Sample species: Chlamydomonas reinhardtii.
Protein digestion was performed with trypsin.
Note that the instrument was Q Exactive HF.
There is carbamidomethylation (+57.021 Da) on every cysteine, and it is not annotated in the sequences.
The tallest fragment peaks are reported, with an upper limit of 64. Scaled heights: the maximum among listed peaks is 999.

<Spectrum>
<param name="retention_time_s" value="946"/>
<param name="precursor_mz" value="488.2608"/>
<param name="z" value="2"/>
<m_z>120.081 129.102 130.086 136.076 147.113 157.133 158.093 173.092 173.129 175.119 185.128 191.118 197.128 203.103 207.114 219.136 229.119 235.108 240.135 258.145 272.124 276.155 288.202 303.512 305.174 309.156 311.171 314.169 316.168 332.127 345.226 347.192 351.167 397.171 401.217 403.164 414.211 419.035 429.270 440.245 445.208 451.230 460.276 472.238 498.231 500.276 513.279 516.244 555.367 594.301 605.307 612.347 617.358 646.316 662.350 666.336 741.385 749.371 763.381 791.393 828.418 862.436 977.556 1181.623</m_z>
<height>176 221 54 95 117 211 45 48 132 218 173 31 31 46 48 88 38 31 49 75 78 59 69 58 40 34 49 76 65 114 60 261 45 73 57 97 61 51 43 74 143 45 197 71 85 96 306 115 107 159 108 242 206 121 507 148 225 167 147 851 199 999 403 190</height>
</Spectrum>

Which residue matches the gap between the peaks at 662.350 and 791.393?
The residue mass of glutamate (E) is 129.043, which matches the gap of 129.043.

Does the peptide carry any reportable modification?
The answer is no.

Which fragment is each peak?
y1-H2O = 129.102; y1-NH3 = 130.086; y1 = 147.113; a2 = 157.133; b2 = 185.128; y2-H2O = 258.145; int(AEA) = 272.124; y2 = 276.155; b3 = 314.169; int(AMI) = 316.168; int(EAM) = 332.127; y3 = 347.192; int(AEAM) = 403.164; int(EAMI) = 445.208; y4 = 460.276; b5-H2O = 498.231; b5 = 516.244; y6 = 662.350; y7 = 791.393; y8 = 862.436

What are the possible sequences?
  LAEAMIAEK, very high

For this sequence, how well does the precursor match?
The deviation from the calculated m/z of 488.2626 is -3.7 ppm.

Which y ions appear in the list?
y1, y2, y3, y4, y6, y7 and y8.

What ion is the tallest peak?
The annotation at m/z 862.436 is y8, which stands for the last 8 residues (AEAMIAEK), charge 1+.